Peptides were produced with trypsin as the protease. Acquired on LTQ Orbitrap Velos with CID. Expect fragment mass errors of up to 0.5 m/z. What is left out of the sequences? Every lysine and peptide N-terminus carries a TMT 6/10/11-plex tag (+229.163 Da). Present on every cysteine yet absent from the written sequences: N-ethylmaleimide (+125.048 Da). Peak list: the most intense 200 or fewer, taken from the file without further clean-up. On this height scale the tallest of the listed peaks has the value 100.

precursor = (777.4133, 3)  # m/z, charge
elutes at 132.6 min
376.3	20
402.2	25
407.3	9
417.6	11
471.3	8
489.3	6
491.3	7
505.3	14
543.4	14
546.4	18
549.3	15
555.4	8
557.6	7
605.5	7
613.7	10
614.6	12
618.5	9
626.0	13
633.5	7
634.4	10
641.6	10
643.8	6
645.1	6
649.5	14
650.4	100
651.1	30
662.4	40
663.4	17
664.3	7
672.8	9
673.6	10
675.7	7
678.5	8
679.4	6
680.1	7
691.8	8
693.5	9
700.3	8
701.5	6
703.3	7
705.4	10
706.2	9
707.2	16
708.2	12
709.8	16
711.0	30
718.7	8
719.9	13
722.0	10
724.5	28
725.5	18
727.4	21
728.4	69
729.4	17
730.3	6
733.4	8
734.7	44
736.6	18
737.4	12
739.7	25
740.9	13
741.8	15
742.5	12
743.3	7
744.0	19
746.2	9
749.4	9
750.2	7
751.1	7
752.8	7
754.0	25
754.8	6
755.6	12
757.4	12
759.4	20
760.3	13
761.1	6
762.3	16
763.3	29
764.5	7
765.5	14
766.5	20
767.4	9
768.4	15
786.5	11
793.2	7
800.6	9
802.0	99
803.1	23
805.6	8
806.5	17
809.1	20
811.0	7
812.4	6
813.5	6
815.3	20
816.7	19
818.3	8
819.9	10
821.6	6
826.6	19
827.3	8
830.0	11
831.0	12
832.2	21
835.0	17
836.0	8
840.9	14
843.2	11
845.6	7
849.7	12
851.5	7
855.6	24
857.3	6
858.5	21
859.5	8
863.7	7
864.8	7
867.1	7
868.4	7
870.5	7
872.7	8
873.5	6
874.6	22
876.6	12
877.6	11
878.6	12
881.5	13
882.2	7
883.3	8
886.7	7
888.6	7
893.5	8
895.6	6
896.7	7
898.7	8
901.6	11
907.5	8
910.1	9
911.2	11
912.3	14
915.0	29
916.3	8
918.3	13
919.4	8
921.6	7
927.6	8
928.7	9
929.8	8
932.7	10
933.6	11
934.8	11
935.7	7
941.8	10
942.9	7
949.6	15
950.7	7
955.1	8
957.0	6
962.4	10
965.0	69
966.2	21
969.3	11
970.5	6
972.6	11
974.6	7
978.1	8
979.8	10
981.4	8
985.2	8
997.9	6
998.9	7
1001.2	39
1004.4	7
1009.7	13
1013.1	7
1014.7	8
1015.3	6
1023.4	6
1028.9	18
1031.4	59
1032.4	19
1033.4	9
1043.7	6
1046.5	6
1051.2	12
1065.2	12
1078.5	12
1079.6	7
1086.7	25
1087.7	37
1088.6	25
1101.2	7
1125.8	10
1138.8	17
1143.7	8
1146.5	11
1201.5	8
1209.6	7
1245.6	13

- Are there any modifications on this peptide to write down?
  Modifications to report: none.

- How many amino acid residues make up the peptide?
  The peptide is 18 residues long.

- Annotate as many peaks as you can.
  728.4 [y5], 974.6 [y7], 1031.4 [y8], 1146.5 [y9], 1245.6 [y10], 786.5 [y13²⁺], 835.0 [y14²⁺], 965.0 [y16²⁺], 402.2 [b2], 549.3 [b3], 662.4 [b4], 759.4 [b5], 650.4 [b10²⁺], 802.0 [b13²⁺], 858.5 [b14²⁺], 915.0 [b15²⁺], 663.4 [b4 M+1], 729.4 [y5 M+1], 1032.4 [y8 M+1]

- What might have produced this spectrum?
  GDFIPGLRVDGMDILCVR
Confidence: 0.99

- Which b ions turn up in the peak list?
  b2, b3, b4, b5, b10, b13, b14 and b15.

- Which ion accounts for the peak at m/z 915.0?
  The signal at m/z 915.0 is annotated b15²⁺: the first 15 residues (GDFIPGLRVDGMDIL), charge 2+.

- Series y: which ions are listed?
  y5, y7, y8, y9, y10, y13, y14 and y16.

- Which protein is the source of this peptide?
  Pyruvate dehydrogenase E1 component subunit alpha, somatic form, mitochondrial (Pdha1, P35486), residues 246 to 263.